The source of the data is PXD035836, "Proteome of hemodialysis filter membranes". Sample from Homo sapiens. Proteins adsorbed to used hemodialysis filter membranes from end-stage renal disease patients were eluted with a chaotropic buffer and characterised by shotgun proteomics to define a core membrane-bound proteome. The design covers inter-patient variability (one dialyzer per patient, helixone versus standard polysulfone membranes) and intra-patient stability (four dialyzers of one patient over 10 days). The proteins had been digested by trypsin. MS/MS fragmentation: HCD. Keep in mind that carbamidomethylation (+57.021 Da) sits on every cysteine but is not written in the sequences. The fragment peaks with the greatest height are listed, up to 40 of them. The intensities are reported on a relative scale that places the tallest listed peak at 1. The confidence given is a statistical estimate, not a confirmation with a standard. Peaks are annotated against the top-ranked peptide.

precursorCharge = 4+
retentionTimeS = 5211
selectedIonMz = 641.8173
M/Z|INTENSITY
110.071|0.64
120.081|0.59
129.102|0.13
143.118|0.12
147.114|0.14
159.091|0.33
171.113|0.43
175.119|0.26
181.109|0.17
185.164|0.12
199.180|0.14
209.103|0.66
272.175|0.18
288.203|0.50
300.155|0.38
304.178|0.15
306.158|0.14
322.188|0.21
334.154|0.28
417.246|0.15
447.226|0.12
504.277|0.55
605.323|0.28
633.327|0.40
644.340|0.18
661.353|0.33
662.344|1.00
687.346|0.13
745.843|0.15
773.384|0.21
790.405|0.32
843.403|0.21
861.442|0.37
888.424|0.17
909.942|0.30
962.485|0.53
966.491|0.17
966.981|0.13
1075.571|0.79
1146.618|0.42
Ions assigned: 175.119 = y1 +R; 288.203 = y2 +L; 417.246 = y3 +E; 504.277 = y4 +S; 605.323 = y5 +T; 662.344 = y6 +G; 790.405 = y7 +Q; 861.442 = y8 +A; 962.485 = y9 +T; 1075.571 = y10 +L; 1146.618 = y11 +A; 909.942 = y17^2; 966.491 = y18^2 +L; 171.113 = b2 +LG; 300.155 = b3 +E; 447.226 = b4 +F; 644.340 = y6-18; 773.384 = y7-17; 633.327 = y12-18^2; 843.403 = b15-18^2; 143.118 = a2; 181.109 = int HA-28; 209.103 = int HA; 306.158 = int FW-28; 322.188 = int IHA; 334.154 = int FW; 110.071 = Imm-H; 120.081 = Imm-F; 159.091 = Imm-W
Leading candidate: LGEFWLGNDNIHALTAQGTSELR with a sodium ion in place of a proton (+21.982 Da) (unlocalised)
Conf.: 0.90
Neutral mass: 2563.240 Da